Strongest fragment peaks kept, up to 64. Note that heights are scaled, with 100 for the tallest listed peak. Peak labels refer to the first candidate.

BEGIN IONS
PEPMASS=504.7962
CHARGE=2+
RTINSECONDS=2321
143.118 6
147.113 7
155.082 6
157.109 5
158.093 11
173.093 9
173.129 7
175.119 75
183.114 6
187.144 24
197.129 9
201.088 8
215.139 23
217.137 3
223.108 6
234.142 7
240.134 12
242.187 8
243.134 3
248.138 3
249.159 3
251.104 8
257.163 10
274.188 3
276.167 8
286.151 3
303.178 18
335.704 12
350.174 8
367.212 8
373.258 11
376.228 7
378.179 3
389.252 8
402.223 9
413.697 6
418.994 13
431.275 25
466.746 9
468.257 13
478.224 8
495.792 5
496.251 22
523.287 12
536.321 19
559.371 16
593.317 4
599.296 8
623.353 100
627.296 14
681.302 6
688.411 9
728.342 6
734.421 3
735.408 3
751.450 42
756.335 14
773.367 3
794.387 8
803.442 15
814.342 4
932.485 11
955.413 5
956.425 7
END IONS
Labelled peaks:
175.12 y1 +R
274.19 y2 +V
373.26 y3 +V
536.32 y4 +Y
623.35 y5 +S
751.45 y6 +K
376.23 y6^2
735.41 b7
157.11 y1-18
158.09 y1-17
257.16 y2-17
303.18 y5-18^2
734.42 y6-17
240.13 b3-18
495.79 prec-18^2
223.11 int SY-28
242.19 int LK
251.10 int SY
350.17 int SYV
Match: SGLKSYVVR (0.99)
Modifications: none
Formula: C45H77N13O13
Calculated mass: 1007.5764 Da
Precursor mass error: +1.5 ppm
Intensity explained: 46%
Cleavages seen: 6 of 8
Protein's organism: Equus caballus
Neutral mass: 1007.578 Da
Order not fixed by the main ion series: S1-L3

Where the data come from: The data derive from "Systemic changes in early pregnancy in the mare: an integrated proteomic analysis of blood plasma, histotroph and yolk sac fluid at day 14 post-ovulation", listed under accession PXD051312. The analysed material came from Equus caballus. Proteins were cut into peptides with trypsin. Fragmentation | HCD.